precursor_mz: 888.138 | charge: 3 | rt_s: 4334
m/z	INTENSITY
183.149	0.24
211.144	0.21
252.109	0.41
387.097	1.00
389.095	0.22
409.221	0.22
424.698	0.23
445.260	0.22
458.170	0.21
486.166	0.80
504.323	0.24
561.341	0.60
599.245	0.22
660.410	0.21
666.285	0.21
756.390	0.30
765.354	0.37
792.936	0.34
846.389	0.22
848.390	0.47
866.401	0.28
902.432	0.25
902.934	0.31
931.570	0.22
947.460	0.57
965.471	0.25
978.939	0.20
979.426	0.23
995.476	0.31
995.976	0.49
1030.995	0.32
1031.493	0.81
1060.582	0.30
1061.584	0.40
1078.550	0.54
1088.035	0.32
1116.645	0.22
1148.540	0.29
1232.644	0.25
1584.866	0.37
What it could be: {"[Carbamidomethyl]-GHVEADVTVIPLEEGQGTLVGPIFK": "25%", "GH[Carbamidomethyl]VEADVTVIPLEEGQGTLVGPIFK": "15%"}
The doubt is over which residue is modified.
Measured neutral mass: 2661.392 Da
Peak labels for the leading candidate: 561.341 is y5 | 947.460 is b9-H2O | 1078.550 is b10 | 848.390 is b8-H2O | 252.109 is b2 | 765.354 is b7 | 1584.866 is y15 | 792.936 is y15²⁺ | 866.401 is b8 | 965.471 is b9 | 504.323 is y4 | 424.698 is b8-H2O²⁺ | 931.570 is y9 | 1116.645 is y11 | 660.410 is y6 | 666.285 is b6

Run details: Species: Psylliodes chrysocephalus. Conditions of this sample: material: whole body, adult females (pool of 4). Digestion of the proteins employed trypsin. The mass spectrometer used was Q Exactive, with HCD as the fragmentation method.